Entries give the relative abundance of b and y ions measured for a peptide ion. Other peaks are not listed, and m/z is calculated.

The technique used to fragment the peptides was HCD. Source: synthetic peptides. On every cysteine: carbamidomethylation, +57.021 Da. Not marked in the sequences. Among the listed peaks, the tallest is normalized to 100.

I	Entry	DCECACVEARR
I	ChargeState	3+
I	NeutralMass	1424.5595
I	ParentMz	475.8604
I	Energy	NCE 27
"m/z","INTENSITY","annotation"
"175.119","1","y1"
"201.632","1","y3++"
"276.065","11","b2"
"315.688","1","y5++"
"395.703","8","y6++"
"402.257","1","y3"
"405.107","2","b3"
"431.222","16","y7++"
"511.237","54","y8++"
"575.758","100","y9++"
"655.774","4","y10++"
END

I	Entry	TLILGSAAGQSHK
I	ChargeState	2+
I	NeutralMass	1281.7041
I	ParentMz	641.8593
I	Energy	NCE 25
"m/z","INTENSITY","annotation"
"147.113","4","y1"
"215.139","61","b2"
"284.172","2","y2"
"328.223","68","b3"
"371.204","4","y3"
"421.709","3","y9++"
"441.307","14","b4"
"478.251","31","y10++"
"498.329","5","b5"
"534.793","77","y11++"
"556.284","16","y5"
"585.361","2","b6"
"591.336","5","y12++"
"627.321","18","y6"
"656.398","2","b7"
"698.358","14","y7"
"727.435","1","b8"
"785.390","23","y8"
"842.411","100","y9"
"955.496","75","y10"
"1068.580","26","y11"
"1136.606","4","b12"
END

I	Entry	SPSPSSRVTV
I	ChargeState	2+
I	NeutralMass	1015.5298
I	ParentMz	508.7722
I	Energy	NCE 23
"m/z","INTENSITY","annotation"
"118.086","2","y1"
"185.092","45","b2"
"219.134","8","y2"
"272.124","36","b3"
"369.177","1","b4"
"373.214","32","y7++"
"399.709","4","b8++"
"416.730","68","y8++"
"450.233","24","b9++"
"465.256","36","y9++"
"474.303","2","y4"
"561.336","4","y5"
"648.367","13","y6"
"745.420","100","y7"
"798.410","8","b8"
"832.452","56","y8"
"899.458","4","b9"
END

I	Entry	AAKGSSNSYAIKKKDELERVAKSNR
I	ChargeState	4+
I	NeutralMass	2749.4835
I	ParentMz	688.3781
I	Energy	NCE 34
"m/z","INTENSITY","annotation"
"143.081","8","b2"
"175.119","11","y1"
"328.198","5","b4"
"376.194","2","y3"
"415.230","2","b5"
"415.751","7","y7++"
"504.289","2","y4"
"524.965","5","y13+++"
"536.815","9","y9++"
"567.664","11","y14+++"
"575.326","3","y5"
"601.336","35","y10++"
"605.358","5","y15+++"
"629.037","3","y16+++"
"658.849","18","y11++"
"674.394","5","y6"
"683.392","7","y17+++"
"703.337","6","b8"
"712.403","7","y18+++"
"722.897","42","y12++"
"750.417","6","y19+++"
"779.428","15","y20+++"
"786.944","56","y13++"
"808.438","19","y21+++"
"821.450","12","b23+++"
"827.445","100","y22+++"
"830.495","2","y7"
"850.992","51","y14++"
"866.400","3","b9"
"870.144","22","y23+++"
"907.534","24","y15++"
"937.437","5","b10"
"943.053","32","y16++"
"1024.584","9","y17++"
"1050.521","3","b11"
"1068.100","8","y18++"
"1125.122","3","y19++"
"1168.638","2","y20++"
END

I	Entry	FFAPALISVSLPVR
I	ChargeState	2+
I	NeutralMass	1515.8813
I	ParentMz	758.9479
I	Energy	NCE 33
"m/z","INTENSITY","annotation"
"175.119","5","y1"
"295.144","60","b2"
"366.181","15","b3"
"371.240","16","y3"
"463.234","3","b4"
"484.324","10","y4"
"534.271","4","b5"
"571.356","27","y5"
"576.361","29","y11++"
"611.880","8","y12++"
"647.355","7","b6"
"670.425","21","y6"
"757.457","100","y7"
"760.439","1","b7"
"870.541","68","y8"
"983.625","32","y9"
"1054.662","19","y10"
"1151.715","87","y11"
"1222.752","23","y12"
"1369.820","2","y13"
END

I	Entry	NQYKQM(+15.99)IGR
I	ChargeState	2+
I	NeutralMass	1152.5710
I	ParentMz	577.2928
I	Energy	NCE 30
"m/z","INTENSITY","annotation"
"175.119","11","y1"
"232.140","25","y2"
"243.109","100","b2"
"345.224","13","y3"
"374.710","7","y6++"
"406.172","34","b3"
"456.242","34","y7++"
"492.260","23","y4"
"520.271","21","y8++"
"534.267","2","b4"
"620.318","64","y5"
"662.326","2","b5"
"748.413","56","y6"
"809.361","2","b6"
"911.477","95","y7"
"922.445","2","b7"
END

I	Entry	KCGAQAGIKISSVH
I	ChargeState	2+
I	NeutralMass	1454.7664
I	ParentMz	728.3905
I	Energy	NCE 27
"m/z","INTENSITY","annotation"
"156.077","100","y1"
"255.145","12","y2"
"289.133","8","b2"
"342.177","8","y3"
"346.154","2","b3"
"417.191","3","b4"
"429.209","16","y4"
"514.289","2","b10++"
"542.293","9","y5"
"545.250","4","b5"
"584.328","5","y12++"
"601.322","3","b12++"
"616.287","12","b6"
"650.856","18","b13++"
"664.343","55","y13++"
"670.388","15","y6"
"673.309","3","b7"
"783.472","3","y7"
"786.393","22","b8"
"840.494","13","y8"
"911.531","13","y9"
"914.488","8","b9"
"1027.572","8","b10"
"1039.589","5","y10"
"1110.627","3","y11"
"1114.604","4","b11"
"1167.648","14","y12"
"1201.636","5","b12"
"1300.704","30","b13"
"1327.679","6","y13"
END

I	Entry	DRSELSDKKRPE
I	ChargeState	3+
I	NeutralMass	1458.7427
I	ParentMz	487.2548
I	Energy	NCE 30
"m/z","INTENSITY","annotation"
"329.206","100","y5++"
"386.719","12","y6++"
"430.235","12","y7++"
"486.777","38","y8++"
"488.210","38","b4"
"529.309","62","y4"
"601.294","12","b5"
"688.326","25","b6"
"803.353","88","b7"
END

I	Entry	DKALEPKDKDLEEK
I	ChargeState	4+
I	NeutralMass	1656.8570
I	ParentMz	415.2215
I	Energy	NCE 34
"m/z","INTENSITY","annotation"
"147.113","30","y1"
"244.129","21","b2"
"259.645","4","y4++"
"276.155","31","y2"
"279.150","4","b5++"
"315.166","20","b3"
"342.526","2","b9+++"
"367.864","100","y9+++"
"380.868","6","b10+++"
"381.206","5","y6++"
"391.724","1","b7++"
"405.198","20","y3"
"418.563","1","b11+++"
"428.250","24","b4"
"438.719","14","y7++"
"448.573","3","y11+++"
"449.237","4","b8++"
"472.252","12","y12+++"
"502.767","29","y8++"
"504.591","1","b13+++"
"513.285","3","b9++"
"514.951","1","y13+++"
"518.282","25","y4"
"551.293","79","y9++"
"557.293","12","b5"
"570.798","4","b10++"
"615.814","7","y10++"
"633.309","13","y5"
"654.346","2","b6"
"672.356","6","y11++"
"707.875","2","y12++"
"761.404","6","y6"
"876.431","15","y7"
"897.468","2","b8"
"1004.526","3","y8"
"1101.579","1","y9"
END

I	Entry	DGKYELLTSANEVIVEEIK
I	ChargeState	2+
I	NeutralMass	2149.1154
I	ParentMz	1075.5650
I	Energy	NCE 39
"m/z","INTENSITY","annotation"
"147.113","61","y1"
"173.056","6","b2"
"260.197","73","y2"
"301.151","58","b3"
"389.239","23","y3"
"464.214","100","b4"
"518.282","54","y4"
"593.257","79","b5"
"617.350","72","y5"
"661.317","30","b12++"
"706.341","45","b6"
"730.435","42","y6"
"819.425","27","b7"
"829.503","14","y7"
"920.472","12","b8"
"1072.589","9","y9"
"1230.658","15","y11"
"1321.627","8","b12"
"1331.705","8","y12"
END

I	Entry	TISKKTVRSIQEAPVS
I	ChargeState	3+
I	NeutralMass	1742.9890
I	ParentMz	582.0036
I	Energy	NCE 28
"m/z","INTENSITY","annotation"
"106.050","12","y1"
"215.139","3","b2"
"302.171","11","y3"
"621.880","4","b11++"
"686.401","18","b12++"
"721.920","100","y13++"
"770.446","8","b14++"
"819.981","27","b15++"
END